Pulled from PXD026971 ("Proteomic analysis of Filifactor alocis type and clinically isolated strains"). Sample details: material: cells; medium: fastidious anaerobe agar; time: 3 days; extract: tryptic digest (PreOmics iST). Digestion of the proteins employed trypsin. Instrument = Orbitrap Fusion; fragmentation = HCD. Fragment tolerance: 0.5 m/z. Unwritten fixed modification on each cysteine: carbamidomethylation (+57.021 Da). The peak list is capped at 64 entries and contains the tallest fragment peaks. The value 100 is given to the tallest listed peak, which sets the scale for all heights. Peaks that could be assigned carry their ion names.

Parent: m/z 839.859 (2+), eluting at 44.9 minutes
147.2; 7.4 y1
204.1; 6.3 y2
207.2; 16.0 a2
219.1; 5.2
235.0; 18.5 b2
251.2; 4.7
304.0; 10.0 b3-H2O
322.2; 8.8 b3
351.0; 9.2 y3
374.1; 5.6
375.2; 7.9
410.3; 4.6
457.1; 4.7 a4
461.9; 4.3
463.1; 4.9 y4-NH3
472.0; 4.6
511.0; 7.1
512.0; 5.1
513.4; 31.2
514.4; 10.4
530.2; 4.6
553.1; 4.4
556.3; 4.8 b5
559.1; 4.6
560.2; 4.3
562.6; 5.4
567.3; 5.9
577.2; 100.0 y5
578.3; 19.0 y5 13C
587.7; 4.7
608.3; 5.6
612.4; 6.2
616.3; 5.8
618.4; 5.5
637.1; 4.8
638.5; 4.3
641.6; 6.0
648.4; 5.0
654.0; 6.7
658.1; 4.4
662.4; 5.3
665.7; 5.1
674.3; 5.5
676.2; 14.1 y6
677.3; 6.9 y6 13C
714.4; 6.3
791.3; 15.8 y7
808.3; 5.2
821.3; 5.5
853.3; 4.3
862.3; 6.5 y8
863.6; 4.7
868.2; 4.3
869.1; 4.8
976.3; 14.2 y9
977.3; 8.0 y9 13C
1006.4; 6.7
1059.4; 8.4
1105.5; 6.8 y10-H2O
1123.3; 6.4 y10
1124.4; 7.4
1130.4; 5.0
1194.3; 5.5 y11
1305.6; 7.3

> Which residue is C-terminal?
Lysine, symbol K.

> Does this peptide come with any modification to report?
Yes, as follows: oxidation on M6 and oxidation on M13.

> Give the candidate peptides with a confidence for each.
AYSYAM(ox)NADVPEM(ox)GK, 0.99

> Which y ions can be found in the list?
y1, y2, y3, y5, y6, y7, y8, y9, y10 and y11.

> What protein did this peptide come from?
LPXTG-motif cell wall anchor domain protein (HMPREF0389_01424, D6GTI6), residues 1026 to 1040.

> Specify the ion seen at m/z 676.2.
m/z 676.2 is labelled y6, which refers to the last 6 residues (VPEMGK), charge 1+.

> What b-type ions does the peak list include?
b2, b3 and b5.